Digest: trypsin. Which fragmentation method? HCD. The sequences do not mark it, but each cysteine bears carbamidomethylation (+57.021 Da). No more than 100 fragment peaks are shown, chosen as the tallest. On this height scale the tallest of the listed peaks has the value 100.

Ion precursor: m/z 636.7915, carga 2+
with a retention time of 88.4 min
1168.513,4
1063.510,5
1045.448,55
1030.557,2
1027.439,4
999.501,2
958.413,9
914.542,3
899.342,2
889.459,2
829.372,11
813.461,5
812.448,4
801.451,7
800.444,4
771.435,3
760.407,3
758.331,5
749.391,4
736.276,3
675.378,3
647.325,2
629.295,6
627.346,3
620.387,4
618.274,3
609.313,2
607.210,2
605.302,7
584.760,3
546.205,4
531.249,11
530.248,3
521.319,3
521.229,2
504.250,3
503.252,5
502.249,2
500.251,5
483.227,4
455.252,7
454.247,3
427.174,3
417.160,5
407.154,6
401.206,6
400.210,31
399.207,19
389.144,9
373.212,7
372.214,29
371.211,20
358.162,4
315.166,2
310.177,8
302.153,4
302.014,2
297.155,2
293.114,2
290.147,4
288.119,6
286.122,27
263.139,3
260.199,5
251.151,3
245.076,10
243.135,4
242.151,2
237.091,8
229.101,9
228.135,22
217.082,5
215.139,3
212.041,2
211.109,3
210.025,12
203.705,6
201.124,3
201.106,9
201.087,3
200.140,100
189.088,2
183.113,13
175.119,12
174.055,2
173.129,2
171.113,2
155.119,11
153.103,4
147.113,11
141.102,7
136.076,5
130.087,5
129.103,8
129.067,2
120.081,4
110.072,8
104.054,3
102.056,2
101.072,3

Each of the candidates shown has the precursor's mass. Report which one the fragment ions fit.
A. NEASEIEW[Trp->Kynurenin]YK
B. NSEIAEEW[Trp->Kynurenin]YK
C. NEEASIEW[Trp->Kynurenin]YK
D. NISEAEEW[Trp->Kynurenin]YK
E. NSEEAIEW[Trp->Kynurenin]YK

Best fit: D
Matched b and y fragment ions: 4 for A, 6 for B, 4 for C, 10 for D and 4 for E.

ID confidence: strong, 90%
Fragment annotation: 102.056 -> imm(E) | 129.103 -> y1-H2O+ | 130.087 -> y1-NH3+ | 136.076 -> imm(Y) | 147.113 -> y1+ | 200.140 -> a2+ | 211.109 -> b2-NH3+ | 228.135 -> b2+ | 288.119 -> SEA internal | 297.155 -> b3-H2O+ | 310.177 -> y2+ | 315.166 -> b3+ | 401.206 -> ISEA internal | 417.160 -> SEAE internal | 483.227 -> y3-NH3+ | 500.251 -> y3+ | 629.295 -> y4+ | 758.331 -> y5+ | 829.372 -> y6+ | 958.413 -> y7+ | 1027.439 -> y8-H2O+ | 1045.448 -> y8+